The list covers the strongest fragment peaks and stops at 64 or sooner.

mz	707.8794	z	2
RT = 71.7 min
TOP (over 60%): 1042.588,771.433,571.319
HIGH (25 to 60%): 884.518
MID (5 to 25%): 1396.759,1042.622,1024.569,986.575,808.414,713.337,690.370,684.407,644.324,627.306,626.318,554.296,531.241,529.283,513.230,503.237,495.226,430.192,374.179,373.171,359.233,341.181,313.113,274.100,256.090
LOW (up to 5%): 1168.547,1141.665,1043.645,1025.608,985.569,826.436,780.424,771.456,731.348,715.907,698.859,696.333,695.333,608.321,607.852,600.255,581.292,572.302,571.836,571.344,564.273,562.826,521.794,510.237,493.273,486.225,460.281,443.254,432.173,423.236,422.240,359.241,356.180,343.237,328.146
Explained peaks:
y3 +ALR 359.241
y5 +PD 571.319
y6 +I 684.407
y7 +S 771.433
y8 +L 884.518
y9 +T 985.569
y10 +G 1042.588
y10^2+ 521.794
y11 +V 1141.665
b3 +DSA 274.100
b4 +V 373.171
b5 +G 430.192
b6 +T 531.241
b7 +L 644.324
b8 +S 731.348
y5-NH3 554.296
y10-H2O 1024.569
y11-NH3^2+ 562.826
b3-H2O 256.090
b6-H2O 513.230
b7-H2O 626.318
b8-H2O 713.337
b9-H2O 826.436
Proposed sequence: DSAVGTLSIPDALR
Confidence in the match: confident, 99%
Close rivals: none found
Mods: none
Elemental formula: C60H103N17O22
Calculated monoisotopic mass: 1413.7464 Da
Error: -1.5 ppm
Bonds covered: 8 of 13
Observed mass: 1413.744 Da

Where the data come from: Sample organism: Flavobacterium johnsoniae. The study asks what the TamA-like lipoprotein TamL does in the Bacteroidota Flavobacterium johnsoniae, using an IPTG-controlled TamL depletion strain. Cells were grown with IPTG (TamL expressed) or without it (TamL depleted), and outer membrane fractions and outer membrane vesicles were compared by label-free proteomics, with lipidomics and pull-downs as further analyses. The sample: medium: CYE medium. Proteins were proteolysed with trypsin. What were the spectra measured on? timsTOF Pro.